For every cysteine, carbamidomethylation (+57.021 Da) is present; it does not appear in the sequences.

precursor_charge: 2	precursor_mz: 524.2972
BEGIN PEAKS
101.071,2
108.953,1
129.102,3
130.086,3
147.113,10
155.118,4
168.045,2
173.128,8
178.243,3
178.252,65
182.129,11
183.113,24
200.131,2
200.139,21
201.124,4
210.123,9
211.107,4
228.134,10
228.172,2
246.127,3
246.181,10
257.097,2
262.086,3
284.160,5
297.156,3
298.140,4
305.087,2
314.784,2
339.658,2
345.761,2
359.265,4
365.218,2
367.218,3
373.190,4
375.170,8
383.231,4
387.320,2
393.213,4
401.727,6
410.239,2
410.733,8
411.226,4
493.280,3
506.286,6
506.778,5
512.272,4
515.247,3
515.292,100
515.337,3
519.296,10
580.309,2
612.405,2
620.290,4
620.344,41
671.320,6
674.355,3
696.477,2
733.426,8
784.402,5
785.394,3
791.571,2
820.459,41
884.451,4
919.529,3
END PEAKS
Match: QVSLTCLVK
Chance of being right: 99%
Elemental formula: C45H82N12O14S
Explained intensity: 71%
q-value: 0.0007
Neutral mass: 1046.580 Da
Specificity: one end was not made by the enzyme
Labelled peaks:
BEGIN PEAKS
101.071,2 a1
108.953,1 ?
129.102,3 y1-H2O
130.086,3 y1-NH3
147.113,10 y1
155.118,4 ?
168.045,2 ?
173.128,8 int SL-CO
178.243,3 ?
178.252,65 ?
182.129,11 ?
183.113,24 int SL-H2O
200.131,2 ?
200.139,21 a2
201.124,4 int SL
210.123,9 b2-H2O
211.107,4 b2-NH3
228.134,10 b2
228.172,2 y2-H2O
246.127,3 ?
246.181,10 y2
257.097,2 ?
262.086,3 int TC
284.160,5 ?
297.156,3 b3-H2O
298.140,4 b3-NH3
305.087,2 ?
314.784,2 ?
339.658,2 ?
345.761,2 ?
359.265,4 y3
365.218,2 ?
367.218,3 y6 2+
373.190,4 int CLV
375.170,8 int LTC
383.231,4 ?
387.320,2 ?
393.213,4 ?
401.727,6 y7-H2O 2+
410.239,2 b4-H2O
410.733,8 y7 2+
411.226,4 b4-NH3
493.280,3 ?
506.286,6 ?
506.778,5 ?
512.272,4 b5-NH3
515.247,3 ?
515.292,100 precursor-H2O 2+
515.337,3 ?
519.296,10 y4
580.309,2 ?
612.405,2 ?
620.290,4 ?
620.344,41 y5
671.320,6 b6-H2O
674.355,3 ?
696.477,2 ?
733.426,8 y6
784.402,5 b7-H2O
785.394,3 ?
791.571,2 ?
820.459,41 y7
884.451,4 b8-NH3
919.529,3 y8
END PEAKS

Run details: Organism: Homo sapiens. The digesting enzyme was trypsin. Fragmentation by HCD; spectra measured on Orbitrap Fusion Lumos.